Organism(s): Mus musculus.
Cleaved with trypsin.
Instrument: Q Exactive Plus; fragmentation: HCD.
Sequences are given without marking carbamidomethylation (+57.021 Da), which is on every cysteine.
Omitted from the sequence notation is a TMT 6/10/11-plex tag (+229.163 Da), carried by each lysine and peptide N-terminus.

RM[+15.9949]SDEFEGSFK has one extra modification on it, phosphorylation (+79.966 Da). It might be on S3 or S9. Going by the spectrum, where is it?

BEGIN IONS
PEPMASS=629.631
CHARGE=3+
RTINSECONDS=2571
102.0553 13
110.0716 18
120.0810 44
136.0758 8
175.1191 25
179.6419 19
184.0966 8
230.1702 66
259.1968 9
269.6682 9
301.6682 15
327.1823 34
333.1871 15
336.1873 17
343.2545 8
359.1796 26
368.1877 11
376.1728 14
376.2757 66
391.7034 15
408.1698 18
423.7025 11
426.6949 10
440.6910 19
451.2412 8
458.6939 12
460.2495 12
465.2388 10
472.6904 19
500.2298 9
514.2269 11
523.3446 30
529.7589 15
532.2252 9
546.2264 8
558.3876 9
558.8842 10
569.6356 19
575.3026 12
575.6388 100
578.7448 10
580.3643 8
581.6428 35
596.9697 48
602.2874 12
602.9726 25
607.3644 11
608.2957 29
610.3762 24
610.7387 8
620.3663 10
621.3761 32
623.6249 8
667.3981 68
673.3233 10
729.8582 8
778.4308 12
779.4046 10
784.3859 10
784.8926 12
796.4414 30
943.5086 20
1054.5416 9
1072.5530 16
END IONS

Localization to S3 is in line with y3+ at 610.3762, y4+ at 667.3981 and y5+ at 796.4414; localization to S9 is not. The modified residue is S3: RM[+15.9949]S[+79.9663]DEFEGSFK.

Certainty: 0.99
Explained peaks: 667.3981 y4+, 376.2757 y1+, 230.1702 whole tag, 596.9697 precursor-H3PO4+++, 120.0810 imm F, 796.4414 y5+, 523.3446 y2+, 608.2957 precursor-CH4SO+++, 359.1796 b4-H3PO4++, 610.3762 y3+, 943.5086 y6+, 472.6904 b5++, 408.1698 b4++, 1072.5530 y7+, 301.6682 b3-H3PO4++, 102.0553 imm E, 778.4308 y5-H2O+, 423.7025 b5-H3PO4++, 1054.5416 y7-H2O+, 623.6249 precursor-H2O+++, 546.2264 b6++